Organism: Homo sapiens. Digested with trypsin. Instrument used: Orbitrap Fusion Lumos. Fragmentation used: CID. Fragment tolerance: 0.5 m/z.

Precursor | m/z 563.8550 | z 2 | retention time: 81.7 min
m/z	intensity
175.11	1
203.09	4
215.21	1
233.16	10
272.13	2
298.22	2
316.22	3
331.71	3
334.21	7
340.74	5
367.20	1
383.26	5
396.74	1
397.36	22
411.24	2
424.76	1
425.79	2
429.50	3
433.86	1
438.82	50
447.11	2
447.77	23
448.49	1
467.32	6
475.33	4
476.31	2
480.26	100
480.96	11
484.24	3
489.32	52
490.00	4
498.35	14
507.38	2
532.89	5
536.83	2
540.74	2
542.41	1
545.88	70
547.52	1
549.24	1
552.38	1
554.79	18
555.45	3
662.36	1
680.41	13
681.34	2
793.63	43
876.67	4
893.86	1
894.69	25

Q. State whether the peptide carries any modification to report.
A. Yes, report a TMT 6/10/11-plex tag on the N-terminus.

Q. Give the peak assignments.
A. y2 at 233.16, y3-H2O at 316.22, y3 at 334.21, b5++ at 397.36, b6++ at 447.77, b2 at 480.26, b7++ at 498.35, parent-H2O++ at 554.79, b4 at 680.41, b4 isotope at 681.34, b5 at 793.63, b6-H2O at 876.67, b6 at 894.69

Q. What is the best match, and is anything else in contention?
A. {"[TMT6plex]-HLSLLTTL": "very high, 99%"}